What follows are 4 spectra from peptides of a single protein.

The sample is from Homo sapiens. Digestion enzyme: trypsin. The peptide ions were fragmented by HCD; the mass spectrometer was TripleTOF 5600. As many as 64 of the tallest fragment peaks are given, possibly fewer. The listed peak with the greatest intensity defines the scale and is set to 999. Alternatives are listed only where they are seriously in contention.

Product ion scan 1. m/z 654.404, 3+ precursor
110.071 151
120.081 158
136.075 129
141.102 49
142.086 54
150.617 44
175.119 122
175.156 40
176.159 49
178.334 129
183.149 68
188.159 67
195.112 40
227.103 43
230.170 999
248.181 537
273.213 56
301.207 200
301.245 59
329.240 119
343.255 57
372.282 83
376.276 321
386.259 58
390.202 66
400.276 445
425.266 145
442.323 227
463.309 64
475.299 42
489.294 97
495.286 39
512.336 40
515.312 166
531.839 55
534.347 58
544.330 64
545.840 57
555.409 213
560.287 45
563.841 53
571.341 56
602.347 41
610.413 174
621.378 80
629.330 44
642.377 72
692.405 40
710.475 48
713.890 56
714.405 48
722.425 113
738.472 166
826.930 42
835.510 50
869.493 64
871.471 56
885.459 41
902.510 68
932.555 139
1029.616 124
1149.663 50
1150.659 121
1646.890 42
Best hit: [TMT6plex]-AVPLQPPPPLTSASK[TMT6plex], strong
Annotation: 230.170 (intact tag); 273.213 (a1); 301.207 (b1); 372.282 (a2); 376.276 (y1); 400.276 (b2); 463.309 (y2); 515.312 (y8²⁺); 534.347 (y3); 563.841 (y9²⁺); 610.413 (b4); 621.378 (y4); 710.475 (a5); 722.425 (y5); 738.472 (b5); 932.555 (y7)

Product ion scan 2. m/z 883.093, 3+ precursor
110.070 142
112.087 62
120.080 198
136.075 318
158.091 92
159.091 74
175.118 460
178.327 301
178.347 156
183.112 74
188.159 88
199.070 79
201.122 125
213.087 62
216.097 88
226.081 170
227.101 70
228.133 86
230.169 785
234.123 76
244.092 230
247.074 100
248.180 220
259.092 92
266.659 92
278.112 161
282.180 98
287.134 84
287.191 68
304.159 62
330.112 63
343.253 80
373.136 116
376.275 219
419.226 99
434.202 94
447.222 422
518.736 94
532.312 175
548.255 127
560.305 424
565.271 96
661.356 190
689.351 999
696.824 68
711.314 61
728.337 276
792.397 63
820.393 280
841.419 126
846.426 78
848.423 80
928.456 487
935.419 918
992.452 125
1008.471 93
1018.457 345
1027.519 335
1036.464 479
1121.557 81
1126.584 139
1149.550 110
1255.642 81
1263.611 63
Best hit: [TMT6plex]-GC[Carbamidomethyl]IEMDTLNEEVVSLYNFER, very strong
Annotation: 112.087 (immonium R-NH3); 120.080 (immonium F); 136.075 (immonium Y); 158.091 (y1-NH3); 175.118 (y1); 183.112 (int SL-H2O); 201.122 (int SL); 216.097 (int NE-CO); 226.081 (int NE-H2O); 228.133 (int LN); 230.169 (intact tag); 244.092 (int NE); 247.074 (int MD); 259.092 (int EE); 278.112 (int YN); 287.134 (y2-NH3); 287.191 (b1); 304.159 (y2); 373.136 (int NEE); 419.226 (a2); 434.202 (y3-NH3); 447.222 (b2); 532.312 (a3); 548.255 (y4-NH3); 560.305 (b3); 565.271 (y4); 661.356 (a4); 689.351 (b4); 711.314 (y5-NH3); 728.337 (y5); 792.397 (a5); 820.393 (b5); 841.419 (y6); 848.423 (y14-NH3²⁺); 928.456 (y7); 935.419 (b6); 1008.471 (a7); 1018.457 (b7-H2O); 1027.519 (y8); 1036.464 (b7); 1121.557 (a8); 1126.584 (y9); 1149.550 (b8); 1255.642 (y10)

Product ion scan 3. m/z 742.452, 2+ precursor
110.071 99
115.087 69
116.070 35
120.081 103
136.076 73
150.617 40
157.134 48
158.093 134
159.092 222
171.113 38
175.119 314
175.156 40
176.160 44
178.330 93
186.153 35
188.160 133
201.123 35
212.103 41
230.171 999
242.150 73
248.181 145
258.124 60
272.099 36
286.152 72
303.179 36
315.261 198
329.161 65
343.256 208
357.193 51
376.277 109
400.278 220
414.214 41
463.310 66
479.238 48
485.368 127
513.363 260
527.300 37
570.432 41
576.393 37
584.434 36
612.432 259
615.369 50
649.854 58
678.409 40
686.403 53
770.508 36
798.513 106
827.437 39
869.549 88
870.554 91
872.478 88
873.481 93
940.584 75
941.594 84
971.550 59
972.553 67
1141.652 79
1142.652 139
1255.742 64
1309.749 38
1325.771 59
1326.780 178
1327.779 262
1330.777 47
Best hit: [TMT6plex]-LGLVWAALQGAR, very strong
Annotation: 158.093 (y1-NH3); 159.092 (immonium W); 171.113 (int GL); 175.119 (y1); 230.171 (intact tag); 242.150 (int LQ); 258.124 (int WA); 286.152 (y3-NH3); 303.179 (y3); 315.261 (a1); 329.161 (int WAA); 343.256 (b1); 357.193 (int VWA); 400.278 (b2); 414.214 (y4-NH3); 485.368 (a3); 513.363 (b3); 527.300 (y5-NH3); 584.434 (a4); 612.432 (b4); 686.403 (y7); 798.513 (b5); 869.549 (b6); 870.554 (b6 M+1); 872.478 (y8); 873.481 (y8 M+1); 940.584 (b7); 941.594 (b7 M+1); 971.550 (y9); 972.553 (y9 M+1); 1141.652 (y11)

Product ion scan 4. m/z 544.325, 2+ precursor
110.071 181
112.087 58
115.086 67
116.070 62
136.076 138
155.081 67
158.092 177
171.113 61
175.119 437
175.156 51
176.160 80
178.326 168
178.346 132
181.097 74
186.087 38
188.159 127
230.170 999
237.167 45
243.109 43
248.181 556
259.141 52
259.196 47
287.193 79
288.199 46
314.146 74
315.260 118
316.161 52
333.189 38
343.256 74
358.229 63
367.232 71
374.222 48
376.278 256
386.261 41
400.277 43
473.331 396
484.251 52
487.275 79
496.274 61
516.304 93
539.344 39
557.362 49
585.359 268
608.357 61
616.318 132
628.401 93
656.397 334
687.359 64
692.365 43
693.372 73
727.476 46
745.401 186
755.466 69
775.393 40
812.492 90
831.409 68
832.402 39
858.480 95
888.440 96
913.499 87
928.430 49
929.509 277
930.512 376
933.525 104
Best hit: [TMT6plex]-LGGQAVGTR, very strong
Annotation: 112.087 (immonium R-NH3); 158.092 (y1-NH3); 175.119 (y1); 230.170 (intact tag); 243.109 (int GGQ); 259.141 (y2-NH3); 314.146 (int GGQA); 315.260 (a1); 316.161 (y3-NH3); 333.189 (y3); 343.256 (b1); 400.277 (b2); 557.362 (a4); 585.359 (b4); 628.401 (a5); 656.397 (b5); 745.401 (y8); 755.466 (b6); 812.492 (b7)

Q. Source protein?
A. Laminin subunit alpha-5 (LAMA5, O15230).